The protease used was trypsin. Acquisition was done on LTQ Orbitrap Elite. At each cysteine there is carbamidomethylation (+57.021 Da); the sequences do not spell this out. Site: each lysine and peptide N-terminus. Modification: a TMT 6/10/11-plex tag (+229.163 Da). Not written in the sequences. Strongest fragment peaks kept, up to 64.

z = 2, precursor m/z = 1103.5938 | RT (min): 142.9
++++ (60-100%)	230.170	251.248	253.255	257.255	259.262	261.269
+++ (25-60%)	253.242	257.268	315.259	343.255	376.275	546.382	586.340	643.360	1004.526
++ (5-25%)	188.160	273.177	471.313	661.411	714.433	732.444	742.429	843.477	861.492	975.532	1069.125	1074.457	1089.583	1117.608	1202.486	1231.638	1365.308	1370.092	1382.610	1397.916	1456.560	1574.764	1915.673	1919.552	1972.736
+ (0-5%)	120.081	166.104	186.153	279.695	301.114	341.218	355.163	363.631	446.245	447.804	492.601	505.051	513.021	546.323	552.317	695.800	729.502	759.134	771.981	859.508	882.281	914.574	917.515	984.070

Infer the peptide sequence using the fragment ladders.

The precursor sits at m/z 1103.5938 with charge 2+, so the neutral mass is 2205.173 Da.

Start at 19.018 (water plus a proton) and follow the y series from the C-terminus:
y1 376.275: +357.257 = K(+229.16)
y3 546.382: +170.107 = a gap (could be A + V, or G + L/I, in either order)
y4 661.411: +115.029 = possibly D
y5 732.444: +71.033 = A
y6 861.492: +129.048 = E
y7 975.532: +114.040 = N
y8 1089.583: +114.051 = N
From the final y ion to the whole peptide (MH+): 1116.60 = an open gap

Start at 1.007 (a proton) and follow the b series from the N-terminus:
b1 343.255: +342.248 = L/I with the terminal +229.16
b2 471.313: +128.058 = Q
b3 586.340: +115.027 = D
b4 643.360: +57.020 = G
b5 742.429: +99.069 = V
b7 1004.526: +262.097 = a gap (could be D + F, or M + M, in either order)
b8 1117.608: +113.082 = L/I
b9 1231.638: +114.030 = N

These steps get as far as LQDGV{262.097}LNNEA{115.029}{170.107}K, leaving the gaps open. L = Leu or Ile.

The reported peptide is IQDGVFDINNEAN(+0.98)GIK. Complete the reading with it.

FD accounts for the 262.097 gap (calc. 262.095).
N(+0.98) accounts for the 115.029 gap (calc. 115.027).
GI accounts for the 170.107 gap (calc. 170.106).
Total: 2205.168 Da calculated, 2205.173 Da from the precursor.

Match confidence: 0.99
Matched peaks: 230.170 whole tag; 546.382 y3; 1004.526 b7; 376.275 y1; 315.259 a1; 643.360 b4; 586.340 b3; 343.255 b1; 661.411 y4; 714.433 a5; 471.313 b2; 742.429 b5; 1089.583 y8; 732.444 y5; 1231.638 b9; 843.477 y6-18; 861.492 y6; 975.532 y7; 1117.608 b8; 120.081 immonium F; 301.114 QDG internal